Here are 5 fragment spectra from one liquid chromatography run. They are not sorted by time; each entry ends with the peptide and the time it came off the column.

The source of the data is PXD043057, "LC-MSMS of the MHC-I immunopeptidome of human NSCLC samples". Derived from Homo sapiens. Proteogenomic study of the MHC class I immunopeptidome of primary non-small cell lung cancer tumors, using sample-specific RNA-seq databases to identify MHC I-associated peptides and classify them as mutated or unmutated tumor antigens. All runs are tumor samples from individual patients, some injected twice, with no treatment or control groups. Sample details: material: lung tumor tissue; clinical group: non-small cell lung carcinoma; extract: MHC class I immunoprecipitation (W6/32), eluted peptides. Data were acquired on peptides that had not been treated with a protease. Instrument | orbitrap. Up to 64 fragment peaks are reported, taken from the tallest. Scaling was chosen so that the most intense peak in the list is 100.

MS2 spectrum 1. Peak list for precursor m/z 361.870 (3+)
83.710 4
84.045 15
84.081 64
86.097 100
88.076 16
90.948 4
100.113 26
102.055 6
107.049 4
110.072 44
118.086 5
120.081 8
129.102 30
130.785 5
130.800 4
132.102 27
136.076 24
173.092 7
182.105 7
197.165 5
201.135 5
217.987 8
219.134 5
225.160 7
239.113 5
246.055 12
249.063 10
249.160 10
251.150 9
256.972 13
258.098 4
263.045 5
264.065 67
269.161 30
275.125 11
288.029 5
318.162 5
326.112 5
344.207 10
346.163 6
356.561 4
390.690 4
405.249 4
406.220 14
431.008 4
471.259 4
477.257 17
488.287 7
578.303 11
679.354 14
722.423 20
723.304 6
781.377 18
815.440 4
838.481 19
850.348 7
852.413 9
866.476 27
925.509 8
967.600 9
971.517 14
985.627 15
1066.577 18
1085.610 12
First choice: KLYTTAHHL (prob. 99%)
Annotated peaks:
83.710 4 ?
84.045 15 ?
84.081 64 imm K-NH3
86.097 100 imm L/I
88.076 16 ?
90.948 4 ?
100.113 26 ?
102.055 6 ?
107.049 4 ?
110.072 44 imm H
118.086 5 ?
120.081 8 ?
129.102 30 ?
130.785 5 ?
130.800 4 ?
132.102 27 y1
136.076 24 imm Y
173.092 7 ?
182.105 7 ?
197.165 5 ?
201.135 5 ?
217.987 8 ?
219.134 5 ?
225.160 7 b2-NH3
239.113 5 ?
246.055 12 ?
249.063 10 ?
249.160 10 ?
251.150 9 y2-H2O
256.972 13 ?
258.098 4 ?
263.045 5 ?
264.065 67 ?
269.161 30 y2
275.125 11 ?
288.029 5 ?
318.162 5 ?
326.112 5 ?
344.207 10 ?
346.163 6 int AHH
356.561 4 ?
390.690 4 ?
405.249 4 b3
406.220 14 y3
431.008 4 ?
471.259 4 ?
477.257 17 y4
488.287 7 b4-H2O
578.303 11 y5
679.354 14 y6
722.423 20 ?
723.304 6 ?
781.377 18 ?
815.440 4 b7
838.481 19 ?
850.348 7 ?
852.413 9 ?
866.476 27 ?
925.509 8 ?
967.600 9 ?
971.517 14 ?
985.627 15 ?
1066.577 18 ?
1085.610 12 ?
Retention time: 32.1 min

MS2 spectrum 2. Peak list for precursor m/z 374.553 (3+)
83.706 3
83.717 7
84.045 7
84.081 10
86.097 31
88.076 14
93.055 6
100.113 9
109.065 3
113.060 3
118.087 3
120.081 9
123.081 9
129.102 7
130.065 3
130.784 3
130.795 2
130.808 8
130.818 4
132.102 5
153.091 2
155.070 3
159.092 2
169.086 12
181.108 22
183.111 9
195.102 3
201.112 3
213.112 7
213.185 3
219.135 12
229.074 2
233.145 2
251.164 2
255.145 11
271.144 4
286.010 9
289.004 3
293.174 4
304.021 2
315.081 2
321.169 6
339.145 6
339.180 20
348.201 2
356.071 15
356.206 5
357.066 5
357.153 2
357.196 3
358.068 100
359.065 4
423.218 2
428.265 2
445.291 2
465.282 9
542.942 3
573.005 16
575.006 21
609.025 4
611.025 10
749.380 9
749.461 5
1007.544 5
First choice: KLWQTPLHV (prob. 95%)
Annotated peaks:
83.706 3 ?
83.717 7 ?
84.045 7 imm Q-NH3
84.081 10 imm K-NH3
86.097 31 imm L/I
88.076 14 ?
93.055 6 ?
100.113 9 ?
109.065 3 ?
113.060 3 ?
118.087 3 y1
120.081 9 ?
123.081 9 ?
129.102 7 ?
130.065 3 ?
130.784 3 ?
130.795 2 ?
130.808 8 ?
130.818 4 ?
132.102 5 ?
153.091 2 ?
155.070 3 ?
159.092 2 imm W
169.086 12 ?
181.108 22 ?
183.111 9 ?
195.102 3 ?
201.112 3 ?
213.112 7 ?
213.185 3 ?
219.135 12 ?
229.074 2 ?
233.145 2 y4++
251.164 2 ?
255.145 11 y2
271.144 4 ?
286.010 9 ?
289.004 3 ?
293.174 4 ?
304.021 2 ?
315.081 2 ?
321.169 6 ?
339.145 6 ?
339.180 20 ?
348.201 2 ?
356.071 15 ?
356.206 5 ?
357.066 5 ?
357.153 2 ?
357.196 3 ?
358.068 100 ?
359.065 4 ?
423.218 2 ?
428.265 2 b3
445.291 2 ?
465.282 9 y4
542.942 3 ?
573.005 16 ?
575.006 21 ?
609.025 4 ?
611.025 10 ?
749.380 9 ?
749.461 5 ?
1007.544 5 ?
Retention time: 66.5 min

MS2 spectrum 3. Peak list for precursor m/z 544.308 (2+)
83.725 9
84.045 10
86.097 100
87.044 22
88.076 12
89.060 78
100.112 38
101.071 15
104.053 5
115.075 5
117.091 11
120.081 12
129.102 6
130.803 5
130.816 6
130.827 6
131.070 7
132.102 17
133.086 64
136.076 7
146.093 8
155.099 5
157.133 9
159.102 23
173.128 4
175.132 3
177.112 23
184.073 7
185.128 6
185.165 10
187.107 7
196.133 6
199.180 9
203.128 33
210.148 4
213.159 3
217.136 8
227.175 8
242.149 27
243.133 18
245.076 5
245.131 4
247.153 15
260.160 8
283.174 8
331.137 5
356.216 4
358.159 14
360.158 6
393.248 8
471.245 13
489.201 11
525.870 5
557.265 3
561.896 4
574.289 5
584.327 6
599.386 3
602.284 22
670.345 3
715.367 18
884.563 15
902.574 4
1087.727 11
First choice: MLDEILLQL (prob. 99%)
Annotated peaks:
83.725 9 ?
84.045 10 imm E-H2O
86.097 100 imm L/I
87.044 22 ?
88.076 12 ?
89.060 78 ?
100.112 38 ?
101.071 15 imm Q
104.053 5 imm M
115.075 5 ?
117.091 11 ?
120.081 12 ?
129.102 6 ?
130.803 5 ?
130.816 6 ?
130.827 6 ?
131.070 7 ?
132.102 17 y1
133.086 64 ?
136.076 7 ?
146.093 8 ?
155.099 5 ?
157.133 9 ?
159.102 23 ?
173.128 4 ?
175.132 3 ?
177.112 23 ?
184.073 7 ?
185.128 6 ?
185.165 10 ?
187.107 7 ?
196.133 6 ?
199.180 9 ?
203.128 33 ?
210.148 4 ?
213.159 3 ?
217.136 8 a2
227.175 8 ?
242.149 27 y2-H2O
243.133 18 y2-NH3
245.076 5 ?
245.131 4 b2
247.153 15 ?
260.160 8 y2
283.174 8 ?
331.137 5 ?
356.216 4 y3-NH3
358.159 14 int LDE
360.158 6 b3
393.248 8 ?
471.245 13 int LDEI
489.201 11 b4
525.870 5 ?
557.265 3 ?
561.896 4 ?
574.289 5 a5
584.327 6 ?
599.386 3 ?
602.284 22 b5
670.345 3 ?
715.367 18 b6
884.563 15 ?
902.574 4 ?
1087.727 11 ?
Retention time: 102.2 min

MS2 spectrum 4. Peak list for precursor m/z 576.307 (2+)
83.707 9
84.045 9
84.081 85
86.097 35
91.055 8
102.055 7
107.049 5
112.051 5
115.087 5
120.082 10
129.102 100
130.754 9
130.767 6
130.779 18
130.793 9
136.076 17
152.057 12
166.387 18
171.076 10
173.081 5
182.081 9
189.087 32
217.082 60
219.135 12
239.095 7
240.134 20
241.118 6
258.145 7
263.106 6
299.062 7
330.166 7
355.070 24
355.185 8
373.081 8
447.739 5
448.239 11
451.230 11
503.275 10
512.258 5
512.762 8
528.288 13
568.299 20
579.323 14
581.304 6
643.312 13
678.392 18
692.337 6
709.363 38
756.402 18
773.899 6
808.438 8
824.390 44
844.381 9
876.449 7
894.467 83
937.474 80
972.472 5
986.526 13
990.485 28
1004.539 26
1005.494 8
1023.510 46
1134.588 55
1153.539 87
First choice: KESEVKREF (prob. 99%)
Annotated peaks:
83.707 9 ?
84.045 9 imm E-H2O
84.081 85 imm K-NH3
86.097 35 ?
91.055 8 ?
102.055 7 imm E
107.049 5 ?
112.051 5 ?
115.087 5 ?
120.082 10 imm F
129.102 100 ?
130.754 9 ?
130.767 6 ?
130.779 18 ?
130.793 9 ?
136.076 17 ?
152.057 12 ?
166.387 18 ?
171.076 10 ?
173.081 5 ?
182.081 9 ?
189.087 32 ?
217.082 60 ?
219.135 12 ?
239.095 7 ?
240.134 20 b2-H2O
241.118 6 b2-NH3
258.145 7 b2
263.106 6 ?
299.062 7 ?
330.166 7 ?
355.070 24 ?
355.185 8 ?
373.081 8 ?
447.739 5 y7++
448.239 11 ?
451.230 11 y3
503.275 10 ?
512.258 5 y8++
512.762 8 ?
528.288 13 ?
568.299 20 ?
579.323 14 y4
581.304 6 ?
643.312 13 ?
678.392 18 y5
692.337 6 ?
709.363 38 ?
756.402 18 ?
773.899 6 ?
808.438 8 ?
824.390 44 ?
844.381 9 ?
876.449 7 y7-H2O
894.467 83 y7
937.474 80 ?
972.472 5 ?
986.526 13 b8
990.485 28 ?
1004.539 26 ?
1005.494 8 y8-H2O
1023.510 46 y8
1134.588 55 ?
1153.539 87 ?
Retention time: 27.8 min

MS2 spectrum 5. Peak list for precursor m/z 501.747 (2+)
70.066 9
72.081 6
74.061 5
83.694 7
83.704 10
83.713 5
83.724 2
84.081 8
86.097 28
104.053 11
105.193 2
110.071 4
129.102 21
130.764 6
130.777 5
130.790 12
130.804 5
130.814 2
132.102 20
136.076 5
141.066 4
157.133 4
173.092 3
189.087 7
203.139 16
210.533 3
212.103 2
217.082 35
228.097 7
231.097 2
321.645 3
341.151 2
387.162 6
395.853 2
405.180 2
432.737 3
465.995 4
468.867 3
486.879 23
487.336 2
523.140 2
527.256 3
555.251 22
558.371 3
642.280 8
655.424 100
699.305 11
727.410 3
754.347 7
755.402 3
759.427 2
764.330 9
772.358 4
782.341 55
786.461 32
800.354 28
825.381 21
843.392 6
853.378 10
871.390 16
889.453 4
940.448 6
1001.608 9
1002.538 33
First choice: DRDPASGTAL (prob. 99%)
Annotated peaks:
70.066 9 imm P
72.081 6 ?
74.061 5 imm T
83.694 7 ?
83.704 10 ?
83.713 5 ?
83.724 2 ?
84.081 8 ?
86.097 28 imm L/I
104.053 11 ?
105.193 2 ?
110.071 4 ?
129.102 21 ?
130.764 6 ?
130.777 5 ?
130.790 12 ?
130.804 5 ?
130.814 2 ?
132.102 20 y1
136.076 5 ?
141.066 4 ?
157.133 4 ?
173.092 3 ?
189.087 7 ?
203.139 16 y2
210.533 3 ?
212.103 2 ?
217.082 35 ?
228.097 7 ?
231.097 2 ?
321.645 3 b6++
341.151 2 b7-H2O++
387.162 6 b3
395.853 2 ?
405.180 2 ?
432.737 3 ?
465.995 4 ?
468.867 3 ?
486.879 23 ?
487.336 2 ?
523.140 2 ?
527.256 3 a5
555.251 22 b5
558.371 3 ?
642.280 8 b6
655.424 100 ?
699.305 11 b7
727.410 3 ?
754.347 7 ?
755.402 3 ?
759.427 2 ?
764.330 9 ?
772.358 4 a8
782.341 55 b8-H2O
786.461 32 ?
800.354 28 b8
825.381 21 ?
843.392 6 a9
853.378 10 b9-H2O
871.390 16 b9
889.453 4 ?
940.448 6 ?
1001.608 9 ?
1002.538 33 ?
Probably mixed in: SEMPAAKRL [z=2] - 217.08 [b2]; 487.34 [y4]; 558.37 [y5]; 655.42 [y6]; 786.46 [y7]
Retention time: 36.3 min